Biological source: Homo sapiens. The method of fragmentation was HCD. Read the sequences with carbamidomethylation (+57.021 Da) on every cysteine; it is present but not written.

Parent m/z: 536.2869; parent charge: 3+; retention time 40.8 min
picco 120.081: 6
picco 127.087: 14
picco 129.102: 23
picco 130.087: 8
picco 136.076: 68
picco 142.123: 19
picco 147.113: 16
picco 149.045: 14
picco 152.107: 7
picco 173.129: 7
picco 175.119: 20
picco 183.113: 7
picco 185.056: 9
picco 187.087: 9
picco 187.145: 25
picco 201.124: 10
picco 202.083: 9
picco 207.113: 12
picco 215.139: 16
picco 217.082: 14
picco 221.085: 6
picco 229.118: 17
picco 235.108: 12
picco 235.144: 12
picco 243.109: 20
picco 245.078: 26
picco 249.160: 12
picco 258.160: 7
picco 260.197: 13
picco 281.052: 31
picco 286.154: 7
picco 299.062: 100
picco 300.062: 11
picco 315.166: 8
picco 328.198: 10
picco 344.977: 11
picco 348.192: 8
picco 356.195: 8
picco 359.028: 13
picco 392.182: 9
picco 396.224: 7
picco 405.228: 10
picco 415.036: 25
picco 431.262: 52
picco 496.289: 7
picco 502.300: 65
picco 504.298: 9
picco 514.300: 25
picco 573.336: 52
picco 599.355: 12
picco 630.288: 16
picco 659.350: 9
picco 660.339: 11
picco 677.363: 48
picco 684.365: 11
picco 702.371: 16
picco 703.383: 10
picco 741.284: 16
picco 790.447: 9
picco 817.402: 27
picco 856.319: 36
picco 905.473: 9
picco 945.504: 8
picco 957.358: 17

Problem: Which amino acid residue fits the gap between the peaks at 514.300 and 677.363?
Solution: The interval measures 163.063 and matches tyrosine (Y), residue mass 163.063.

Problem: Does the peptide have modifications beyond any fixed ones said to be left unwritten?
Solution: Modifications to report: none.

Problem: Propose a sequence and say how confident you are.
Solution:
1. KNSIAYLDEAAGNLK - 0.99

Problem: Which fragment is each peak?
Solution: 147.11 (y1+ +K), 260.20 (y2+ +L), 431.26 (y4+ +GN), 502.30 (y5+ +A), 573.34 (y6+ +A), 817.40 (y8+ +DE), 514.30 (b5+), 677.36 (b6+ +Y), 790.45 (b7+ +L), 905.47 (b8+ +D), 129.10 (y1-H2O+), 130.09 (y1-NH3+), 684.37 (y7-H2O+), 496.29 (b5-H2O+), 659.35 (b6-H2O+), 660.34 (b6-NH3+), 243.11 (int. AGN), 315.17 (int. NSI), 348.19 (int. IAY), 356.20 (int. AGNL), 392.18 (int. YLD), 136.08 (Y immonium)